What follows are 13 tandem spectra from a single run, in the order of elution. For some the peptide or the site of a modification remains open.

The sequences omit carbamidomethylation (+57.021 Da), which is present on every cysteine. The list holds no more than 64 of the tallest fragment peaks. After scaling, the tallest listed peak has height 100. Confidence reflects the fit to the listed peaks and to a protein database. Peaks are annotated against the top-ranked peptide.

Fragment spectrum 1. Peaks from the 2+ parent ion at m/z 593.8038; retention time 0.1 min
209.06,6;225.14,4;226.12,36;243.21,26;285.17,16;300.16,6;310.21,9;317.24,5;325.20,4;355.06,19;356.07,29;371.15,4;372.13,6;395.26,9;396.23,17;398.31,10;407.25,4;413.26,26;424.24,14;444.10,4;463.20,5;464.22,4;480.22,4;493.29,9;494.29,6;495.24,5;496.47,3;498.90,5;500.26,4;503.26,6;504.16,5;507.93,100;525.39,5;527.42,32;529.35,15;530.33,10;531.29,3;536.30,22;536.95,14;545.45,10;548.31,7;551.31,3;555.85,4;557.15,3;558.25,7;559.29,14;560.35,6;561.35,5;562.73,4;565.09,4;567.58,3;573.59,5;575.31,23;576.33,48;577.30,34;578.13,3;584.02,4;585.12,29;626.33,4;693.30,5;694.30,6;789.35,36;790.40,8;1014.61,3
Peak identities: 355.06 is b3-NH3; 372.13 is b3; 395.26 is b6^2+; 398.31 is y4; 500.26 is b4; 507.93 is b8^2+; 527.42 is y5; 536.30 is b9^2+; 585.12 is parent-H2O^2+; 789.35 is b6; 790.40 is b6 isotope; 1014.61 is b8
Proposed sequence: SQRKCEPKGP, 0.99

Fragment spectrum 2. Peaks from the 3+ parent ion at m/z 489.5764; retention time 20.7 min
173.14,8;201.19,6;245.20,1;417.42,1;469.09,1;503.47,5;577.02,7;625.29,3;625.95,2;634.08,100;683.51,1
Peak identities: 173.14 is a2; 201.19 is b2; 503.47 is y9^2+; 577.02 is y10^2+; 634.08 is y11^2+
Proposed sequence: TVNFGDTEEAKKQ, 0.90

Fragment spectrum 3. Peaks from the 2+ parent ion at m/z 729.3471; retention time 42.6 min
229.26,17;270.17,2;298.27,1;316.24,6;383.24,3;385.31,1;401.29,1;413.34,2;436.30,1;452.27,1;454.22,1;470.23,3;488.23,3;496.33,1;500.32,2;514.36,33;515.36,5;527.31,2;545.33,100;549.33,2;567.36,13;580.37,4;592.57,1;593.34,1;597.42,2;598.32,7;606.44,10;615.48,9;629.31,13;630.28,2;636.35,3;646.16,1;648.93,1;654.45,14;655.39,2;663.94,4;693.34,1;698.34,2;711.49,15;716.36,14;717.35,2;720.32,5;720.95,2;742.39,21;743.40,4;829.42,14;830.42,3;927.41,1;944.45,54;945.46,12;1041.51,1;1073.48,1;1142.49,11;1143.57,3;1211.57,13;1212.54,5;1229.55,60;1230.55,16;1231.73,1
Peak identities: 229.26 is y2; 316.24 is y3; 514.36 is y5; 629.31 is b5 or y6; 716.36 is y7; 717.35 is y7 isotope; 720.32 is parent-H2O^2+; 742.39 is b6; 743.40 is b6 isotope; 829.42 is y8 or b7; 944.45 is b8; 945.46 is b8 isotope; 1041.51 is b9; 1142.49 is b10; 1143.57 is b10 isotope; 1211.57 is b11-H2O; 1229.55 is b11; 1230.55 is b11 isotope
Proposed sequence: N(+0.98)NRENISDPTSPL, 0.60 or NN(+0.98)RENISDPTSPL, 0.40
The fragments leave the site open.

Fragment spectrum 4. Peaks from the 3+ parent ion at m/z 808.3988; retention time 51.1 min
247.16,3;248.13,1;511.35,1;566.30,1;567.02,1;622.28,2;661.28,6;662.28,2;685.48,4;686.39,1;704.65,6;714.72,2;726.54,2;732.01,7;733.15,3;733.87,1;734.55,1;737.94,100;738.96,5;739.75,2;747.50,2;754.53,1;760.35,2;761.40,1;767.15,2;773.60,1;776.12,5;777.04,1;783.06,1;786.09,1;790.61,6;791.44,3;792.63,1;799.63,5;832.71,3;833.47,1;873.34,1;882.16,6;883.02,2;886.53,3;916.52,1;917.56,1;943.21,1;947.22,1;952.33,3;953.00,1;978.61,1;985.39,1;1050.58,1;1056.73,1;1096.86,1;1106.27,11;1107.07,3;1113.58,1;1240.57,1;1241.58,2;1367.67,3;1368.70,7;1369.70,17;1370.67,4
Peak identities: 247.16 is y4^2+; 661.28 is y6; 662.28 is y6 isotope; 737.94 is y22^3+; 760.35 is y7; 761.40 is y7 isotope; 832.71 is b17^2+; 882.16 is b18^2+; 1106.27 is y22^2+
Proposed sequence: LVPGTALPHEGSM(+15.99)NSGVVPACARS, 0.80 or LVPGTALP(+15.99)HEGSMNSGVVPACARS, 0.05
The fragments leave the site open.

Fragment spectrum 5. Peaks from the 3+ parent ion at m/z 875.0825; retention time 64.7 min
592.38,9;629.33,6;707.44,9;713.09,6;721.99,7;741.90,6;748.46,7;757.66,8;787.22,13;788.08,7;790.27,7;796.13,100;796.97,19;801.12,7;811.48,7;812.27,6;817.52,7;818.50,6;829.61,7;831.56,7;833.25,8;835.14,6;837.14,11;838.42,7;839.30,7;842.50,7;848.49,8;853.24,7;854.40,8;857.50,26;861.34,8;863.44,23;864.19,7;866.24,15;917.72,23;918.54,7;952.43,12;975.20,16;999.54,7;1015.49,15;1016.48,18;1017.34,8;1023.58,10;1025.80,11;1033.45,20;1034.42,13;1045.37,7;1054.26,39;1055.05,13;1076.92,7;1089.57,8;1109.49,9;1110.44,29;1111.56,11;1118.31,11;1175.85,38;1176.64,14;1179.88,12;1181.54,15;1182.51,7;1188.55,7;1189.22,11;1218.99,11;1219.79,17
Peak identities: 592.38 is y6; 707.44 is y7; 721.99 is b14^2+; 790.27 is b7; 796.13 is y16^2+; 801.12 is b16^2+; 838.42 is y8; 917.72 is y19^2+; 952.43 is y9; 975.20 is y20^2+; 1015.49 is b10-H2O; 1023.58 is y10; 1025.80 is y21^2+; 1033.45 is b10; 1034.42 is b10 isotope; 1054.26 is y22^2+; 1110.44 is y11; 1111.56 is y11 isotope; 1118.31 is y23^2+; 1175.85 is y24^2+; 1181.54 is y12; 1182.51 is y12 isotope; 1188.55 is b24^2+; 1218.99 is y25^2+
Proposed sequence: WSDQGTDSGVPAKIASANMDGTSVKT, 0.99

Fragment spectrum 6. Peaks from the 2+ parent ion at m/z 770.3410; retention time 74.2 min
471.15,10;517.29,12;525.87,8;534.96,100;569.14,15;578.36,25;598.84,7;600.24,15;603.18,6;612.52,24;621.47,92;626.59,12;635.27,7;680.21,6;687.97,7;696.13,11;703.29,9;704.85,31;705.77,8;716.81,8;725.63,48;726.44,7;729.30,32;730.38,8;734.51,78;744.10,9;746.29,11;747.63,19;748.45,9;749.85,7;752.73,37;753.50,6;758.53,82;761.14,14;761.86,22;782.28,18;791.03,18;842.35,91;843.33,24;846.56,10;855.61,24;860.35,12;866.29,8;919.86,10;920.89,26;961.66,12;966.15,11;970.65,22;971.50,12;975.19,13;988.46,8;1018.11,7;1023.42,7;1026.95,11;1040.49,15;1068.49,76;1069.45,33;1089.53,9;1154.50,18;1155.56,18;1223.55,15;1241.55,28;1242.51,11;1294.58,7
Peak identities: 517.29 is y4; 680.21 is b6; 704.85 is b12^2+; 860.35 is y7; 988.46 is y8; 1023.42 is b9; 1089.53 is y9; 1294.58 is b11
Proposed sequence: GMN(+0.98)FTQDEVDRNL, 0.95

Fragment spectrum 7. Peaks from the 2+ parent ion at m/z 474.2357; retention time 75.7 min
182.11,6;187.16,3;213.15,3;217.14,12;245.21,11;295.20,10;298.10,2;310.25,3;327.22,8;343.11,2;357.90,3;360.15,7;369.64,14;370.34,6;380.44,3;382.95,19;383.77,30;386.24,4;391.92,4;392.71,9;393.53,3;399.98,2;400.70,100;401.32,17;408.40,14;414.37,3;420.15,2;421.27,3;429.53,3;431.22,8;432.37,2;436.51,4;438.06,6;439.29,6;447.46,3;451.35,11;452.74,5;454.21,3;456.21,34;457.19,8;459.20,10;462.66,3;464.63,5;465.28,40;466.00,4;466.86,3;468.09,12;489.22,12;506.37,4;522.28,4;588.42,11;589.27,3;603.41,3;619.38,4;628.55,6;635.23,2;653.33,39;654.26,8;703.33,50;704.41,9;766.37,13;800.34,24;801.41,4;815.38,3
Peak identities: 182.11 is y1; 217.14 is a2; 245.21 is b2; 295.20 is y2; 327.22 is b6^2+; 360.15 is b3; 383.77 is b7^2+; 400.70 is y7^2+; 431.22 is a4; 459.20 is b4; 465.28 is parent-H2O^2+; 489.22 is y4; 588.42 is y5; 589.27 is y5 isotope; 635.23 is b6-H2O; 653.33 is b6; 654.26 is b6 isotope; 703.33 is y6; 704.41 is y6 isotope; 766.37 is b7; 800.34 is y7; 801.41 is y7 isotope
Proposed sequence: FPDVGHLY, 0.99

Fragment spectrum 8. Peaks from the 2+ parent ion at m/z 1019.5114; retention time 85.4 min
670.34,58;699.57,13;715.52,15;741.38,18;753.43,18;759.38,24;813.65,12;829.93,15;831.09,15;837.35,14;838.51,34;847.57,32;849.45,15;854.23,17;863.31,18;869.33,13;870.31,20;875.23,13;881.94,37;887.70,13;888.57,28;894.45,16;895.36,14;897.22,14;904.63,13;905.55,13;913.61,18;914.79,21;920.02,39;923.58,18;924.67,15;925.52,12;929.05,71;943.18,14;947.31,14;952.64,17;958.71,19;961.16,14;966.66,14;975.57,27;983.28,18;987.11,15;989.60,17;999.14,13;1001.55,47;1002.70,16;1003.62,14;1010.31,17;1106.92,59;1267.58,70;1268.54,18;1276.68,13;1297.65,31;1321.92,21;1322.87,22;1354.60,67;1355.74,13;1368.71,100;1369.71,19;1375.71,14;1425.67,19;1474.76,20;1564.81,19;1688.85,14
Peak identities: 670.34 is y5; 741.38 is y6; 753.43 is b8-H2O; 813.65 is y15^2+; 847.57 is b17^2+; 870.31 is y7; 913.61 is y17^2+; 929.05 is b18^2+; 1267.58 is y11; 1268.54 is y11 isotope; 1297.65 is b13; 1354.60 is y12; 1355.74 is y12 isotope; 1368.71 is b14; 1369.71 is b14 isotope; 1425.67 is y13; 1564.81 is b16
Proposed sequence: VISIEAASPRGSEAPVEYY, 0.99

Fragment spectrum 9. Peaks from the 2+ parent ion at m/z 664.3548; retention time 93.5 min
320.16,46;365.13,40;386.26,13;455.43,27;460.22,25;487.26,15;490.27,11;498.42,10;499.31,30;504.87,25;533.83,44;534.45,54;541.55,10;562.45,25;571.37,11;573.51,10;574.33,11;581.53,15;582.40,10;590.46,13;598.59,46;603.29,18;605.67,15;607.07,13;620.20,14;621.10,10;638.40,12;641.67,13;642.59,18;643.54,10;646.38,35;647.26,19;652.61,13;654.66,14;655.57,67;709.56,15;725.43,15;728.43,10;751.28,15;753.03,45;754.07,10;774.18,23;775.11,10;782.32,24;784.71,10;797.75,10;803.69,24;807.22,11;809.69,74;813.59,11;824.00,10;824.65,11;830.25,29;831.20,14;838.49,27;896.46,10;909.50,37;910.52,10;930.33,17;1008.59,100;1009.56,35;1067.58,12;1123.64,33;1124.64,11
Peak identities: 320.16 is y2; 490.27 is y4; 603.29 is y5; 638.40 is b6; 655.57 is parent-H2O^2+; 725.43 is b7; 838.49 is b8; 909.50 is b9; 910.52 is b9 isotope; 1008.59 is b10; 1009.56 is b10 isotope; 1123.64 is b11; 1124.64 is b11 isotope
Proposed sequence: RLPAAESLAVDW, 0.99

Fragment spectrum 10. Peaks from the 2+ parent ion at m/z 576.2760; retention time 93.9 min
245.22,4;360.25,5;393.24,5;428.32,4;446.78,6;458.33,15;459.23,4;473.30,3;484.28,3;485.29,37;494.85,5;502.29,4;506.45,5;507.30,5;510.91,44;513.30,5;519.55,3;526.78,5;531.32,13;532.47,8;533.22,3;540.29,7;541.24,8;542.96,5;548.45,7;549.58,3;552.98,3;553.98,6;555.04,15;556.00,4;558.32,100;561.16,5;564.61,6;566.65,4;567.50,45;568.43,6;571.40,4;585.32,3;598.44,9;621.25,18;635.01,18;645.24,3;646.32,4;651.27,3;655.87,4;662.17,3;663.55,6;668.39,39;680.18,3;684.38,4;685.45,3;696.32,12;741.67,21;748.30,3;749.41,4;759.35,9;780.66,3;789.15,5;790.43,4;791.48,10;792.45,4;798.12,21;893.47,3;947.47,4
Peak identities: 245.22 is b2; 393.24 is y3; 513.30 is b6-H2O; 531.32 is b6; 567.50 is parent-H2O^2+; 621.25 is y5; 646.32 is b7; 749.41 is y7; 759.35 is b8; 947.47 is b10
Proposed sequence: LMSAGAN(+0.98)ISTW, 0.95

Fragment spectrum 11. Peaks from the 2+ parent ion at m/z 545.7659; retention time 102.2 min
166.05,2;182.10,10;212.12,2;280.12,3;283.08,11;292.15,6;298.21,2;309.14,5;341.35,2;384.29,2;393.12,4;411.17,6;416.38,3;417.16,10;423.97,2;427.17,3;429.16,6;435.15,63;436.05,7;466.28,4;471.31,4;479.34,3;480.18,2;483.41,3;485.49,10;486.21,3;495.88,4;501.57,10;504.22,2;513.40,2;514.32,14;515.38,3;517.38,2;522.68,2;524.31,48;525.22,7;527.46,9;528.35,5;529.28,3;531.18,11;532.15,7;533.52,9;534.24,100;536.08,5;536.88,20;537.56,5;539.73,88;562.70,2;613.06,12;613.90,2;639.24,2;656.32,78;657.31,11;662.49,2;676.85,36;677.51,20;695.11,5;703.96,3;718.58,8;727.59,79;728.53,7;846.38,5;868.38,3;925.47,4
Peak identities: 166.05 is y1; 411.17 is b4-H2O; 417.16 is y4-H2O; 429.16 is b4; 435.15 is y4; 436.05 is y4 isotope; 514.32 is a5; 524.31 is b5-H2O; 525.22 is b5-H2O isotope; 531.18 is y5-H2O; 536.88 is parent-H2O^2+; 639.24 is b6-NH3; 656.32 is b6; 657.31 is b6 isotope; 846.38 is y8; 868.38 is b8; 925.47 is b9
Proposed sequence: IMPSLNPDGF, 0.99

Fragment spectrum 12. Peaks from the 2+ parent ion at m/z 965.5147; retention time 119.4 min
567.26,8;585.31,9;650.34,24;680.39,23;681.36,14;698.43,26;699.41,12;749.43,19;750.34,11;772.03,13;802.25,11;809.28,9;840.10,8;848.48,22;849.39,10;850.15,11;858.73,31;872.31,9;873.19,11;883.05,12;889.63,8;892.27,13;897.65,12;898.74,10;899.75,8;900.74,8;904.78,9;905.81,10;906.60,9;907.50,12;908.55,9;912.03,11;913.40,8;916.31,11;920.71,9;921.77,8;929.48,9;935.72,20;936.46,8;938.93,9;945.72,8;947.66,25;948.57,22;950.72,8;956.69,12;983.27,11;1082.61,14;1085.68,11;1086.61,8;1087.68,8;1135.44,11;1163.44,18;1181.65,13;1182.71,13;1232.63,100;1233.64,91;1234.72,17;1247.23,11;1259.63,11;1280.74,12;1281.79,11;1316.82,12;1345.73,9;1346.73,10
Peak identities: 567.26 is b5-H2O; 585.31 is b5; 650.34 is y6; 680.39 is b6-H2O; 698.43 is b6; 699.41 is b6 isotope; 749.43 is y7; 750.34 is y7 isotope; 848.48 is y8; 849.39 is y8 isotope; 858.73 is y16^2+; 929.48 is y9-H2O; 947.66 is y9; 956.69 is parent-H2O^2+; 1082.61 is b10; 1135.44 is y11; 1181.65 is b11; 1232.63 is y12; 1233.64 is y12 isotope; 1280.74 is b12; 1281.79 is b12 isotope; 1345.73 is y13
Proposed sequence: TILEQIPGMVVVADKTSE, 0.99

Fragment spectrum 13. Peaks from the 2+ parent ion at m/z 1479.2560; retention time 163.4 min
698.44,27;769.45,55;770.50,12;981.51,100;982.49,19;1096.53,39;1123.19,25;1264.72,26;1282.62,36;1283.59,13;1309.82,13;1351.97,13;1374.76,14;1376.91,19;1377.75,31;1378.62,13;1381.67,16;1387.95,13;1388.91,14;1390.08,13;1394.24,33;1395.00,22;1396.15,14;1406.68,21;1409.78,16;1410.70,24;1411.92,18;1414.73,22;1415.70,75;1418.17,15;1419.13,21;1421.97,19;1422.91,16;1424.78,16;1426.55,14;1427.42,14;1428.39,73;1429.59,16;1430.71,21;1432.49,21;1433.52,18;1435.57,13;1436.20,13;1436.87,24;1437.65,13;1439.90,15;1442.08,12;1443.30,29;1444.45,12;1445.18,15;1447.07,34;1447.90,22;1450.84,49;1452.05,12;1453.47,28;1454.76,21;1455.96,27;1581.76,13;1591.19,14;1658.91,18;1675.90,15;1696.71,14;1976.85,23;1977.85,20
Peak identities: 698.44 is y6; 769.45 is y7; 770.50 is y7 isotope; 981.51 is y9; 982.49 is y9 isotope; 1096.53 is y10; 1123.19 is y21^2+; 1282.62 is y11; 1283.59 is y11 isotope; 1381.67 is y12; 1581.76 is y14; 1658.91 is b16-NH3; 1675.90 is b16; 1696.71 is y15; 1976.85 is b18; 1977.85 is b18 isotope
Proposed sequence: IEENNLPGAPILN(+0.98)LSVWDPDAPQNARL, 0.85

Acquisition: This one is from Homo sapiens. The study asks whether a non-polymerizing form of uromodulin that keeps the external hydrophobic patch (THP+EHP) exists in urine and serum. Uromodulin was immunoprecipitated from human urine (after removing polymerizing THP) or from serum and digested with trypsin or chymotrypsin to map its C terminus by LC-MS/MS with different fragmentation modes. Recorded for this sample: method: Orbitrap Fusion Lumos, chymotrypsin digest, CID. The proteins underwent chymotrypsin digestion. The data were collected using CID fragmentation. Low-resolution MS/MS; allow 0.5 m/z on fragment masses.